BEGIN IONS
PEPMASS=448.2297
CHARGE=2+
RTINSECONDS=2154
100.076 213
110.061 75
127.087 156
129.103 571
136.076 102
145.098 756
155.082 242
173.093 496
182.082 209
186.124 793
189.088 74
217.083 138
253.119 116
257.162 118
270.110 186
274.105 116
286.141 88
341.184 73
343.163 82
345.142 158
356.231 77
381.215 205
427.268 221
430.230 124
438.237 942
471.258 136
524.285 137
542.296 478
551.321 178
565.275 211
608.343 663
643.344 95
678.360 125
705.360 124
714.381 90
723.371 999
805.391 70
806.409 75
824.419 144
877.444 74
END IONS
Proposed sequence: ATDGIGKAY - 99%
Modified residues: none
Calculated monoisotopic mass: 894.4447 Da
Mass error: +0.2 ppm
Bonds covered: 8 of 8
Protein: Inactive hydroxysteroid dehydrogenase-like protein 1 (HSDL1, Q3SXM5)
Location: 75-83
Species: Homo sapiens
Precursor neutral mass: 894.445 Da
Fragment matches: 723.371: y7, 438.237: y4, 186.124: internal GK, 145.098: a2, 608.343: y6, 173.093: b2, 155.082: b2-H2O, 182.082: y1, 381.215: y3, 270.110: b3-H2O, 551.321: y5, 345.142: b4, 824.419: y8, 217.083: internal TD, 705.360: y7-H2O, 257.162: internal GKA, 274.105: internal TDG, 253.119: y2, 136.076: Imm-Y, 643.344: b7, 714.381: b8, 286.141: internal DGI, 343.163: internal DGIG, 356.231: internal GIGK, 806.409: y8-H2O, 189.088: internal TD-CO

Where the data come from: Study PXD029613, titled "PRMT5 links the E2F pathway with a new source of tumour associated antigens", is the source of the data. Species sampled: Homo sapiens. Conditions of this sample: strain: HCT116; material: colon cancer cells. Digestion protocol: none (no protease). Instrument = Orbitrap Fusion Lumos.